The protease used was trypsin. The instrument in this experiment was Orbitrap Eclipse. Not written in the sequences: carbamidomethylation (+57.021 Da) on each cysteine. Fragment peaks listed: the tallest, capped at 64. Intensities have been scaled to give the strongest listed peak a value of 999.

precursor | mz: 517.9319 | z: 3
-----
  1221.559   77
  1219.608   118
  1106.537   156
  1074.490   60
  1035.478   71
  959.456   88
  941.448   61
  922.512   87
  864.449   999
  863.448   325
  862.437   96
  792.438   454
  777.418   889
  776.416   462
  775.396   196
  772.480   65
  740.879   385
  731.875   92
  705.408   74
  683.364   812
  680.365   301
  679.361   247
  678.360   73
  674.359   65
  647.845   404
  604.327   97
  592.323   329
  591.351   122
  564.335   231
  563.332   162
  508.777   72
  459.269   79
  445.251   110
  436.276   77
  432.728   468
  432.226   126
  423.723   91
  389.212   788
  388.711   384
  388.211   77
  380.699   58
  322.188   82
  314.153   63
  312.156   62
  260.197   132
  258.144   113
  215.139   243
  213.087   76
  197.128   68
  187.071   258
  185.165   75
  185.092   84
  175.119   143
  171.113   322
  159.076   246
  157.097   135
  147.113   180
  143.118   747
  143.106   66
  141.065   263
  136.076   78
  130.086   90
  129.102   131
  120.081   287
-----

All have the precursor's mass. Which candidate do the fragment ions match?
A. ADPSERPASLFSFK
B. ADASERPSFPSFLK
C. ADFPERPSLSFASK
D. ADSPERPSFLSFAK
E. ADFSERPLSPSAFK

Candidate B. A count of matched b and y ions gives 4 for A, 9 for B, 4 for C, 4 for D and 4 for E.

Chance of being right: 0.99
Fragment matches:
683.364,y12++
647.845,y11++
740.879,y13++
120.081,immonium F
187.071,b2
159.076,a2
147.113,y1
260.197,y2
129.102,y1-H2O
591.351,y5
604.327,y10++
731.875,y13-H2O++
130.086,y1-NH3
922.512,y8
674.359,y12-H2O++
Looks chimeric with: EISLFNGVR, charge 2, m/z 517.79; its peaks: y1 175.119, y4 445.251, y5 592.323, y6 705.408, y7 792.438